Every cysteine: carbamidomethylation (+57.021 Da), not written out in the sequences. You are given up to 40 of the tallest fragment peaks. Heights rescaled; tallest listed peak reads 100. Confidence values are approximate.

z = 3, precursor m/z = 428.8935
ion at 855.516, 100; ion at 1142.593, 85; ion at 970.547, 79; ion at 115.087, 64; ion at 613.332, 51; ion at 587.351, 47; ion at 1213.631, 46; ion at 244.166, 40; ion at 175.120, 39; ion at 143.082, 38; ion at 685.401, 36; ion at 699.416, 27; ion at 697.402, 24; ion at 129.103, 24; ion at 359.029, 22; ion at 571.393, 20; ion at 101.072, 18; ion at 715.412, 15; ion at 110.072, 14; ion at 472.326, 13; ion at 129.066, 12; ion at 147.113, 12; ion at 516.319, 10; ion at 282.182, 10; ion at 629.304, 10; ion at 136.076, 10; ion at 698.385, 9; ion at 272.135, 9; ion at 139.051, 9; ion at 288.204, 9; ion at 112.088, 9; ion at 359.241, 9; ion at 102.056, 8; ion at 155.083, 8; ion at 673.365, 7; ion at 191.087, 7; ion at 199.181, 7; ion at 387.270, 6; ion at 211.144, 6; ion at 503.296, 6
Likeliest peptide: AAGDDRPVLTNR
Certainty: confident, 99%
Elemental formula: C52H89N19O19
Calculated monoisotopic mass: 1283.6582 Da
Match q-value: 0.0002
Taxon: Streptomyces rimosus
Observed mass: 1283.659 Da
Stretches of unproven order: G3-D4, P7-V8, L9-N11
Ions assigned:
int(AG-CO): 101.072
imm(R-NH3): 112.088
a2: 115.087
int(AG): 129.066
b2: 143.082
y1: 175.120
y2-NH3: 272.135
y4: 503.296
y6: 699.416
y7: 855.516
y8: 970.547
y10: 1142.593
y11: 1213.631

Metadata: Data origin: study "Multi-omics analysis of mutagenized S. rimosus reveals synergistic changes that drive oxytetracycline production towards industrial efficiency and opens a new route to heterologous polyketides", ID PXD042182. Species: Streptomyces rimosus subsp. rimosus. Sample conditions: material: cells. Protein digestion was performed with trypsin. Source instrument: Q Exactive HF. Fragment m/z values are singly charged equivalents where a charge could be assigned, and as recorded otherwise.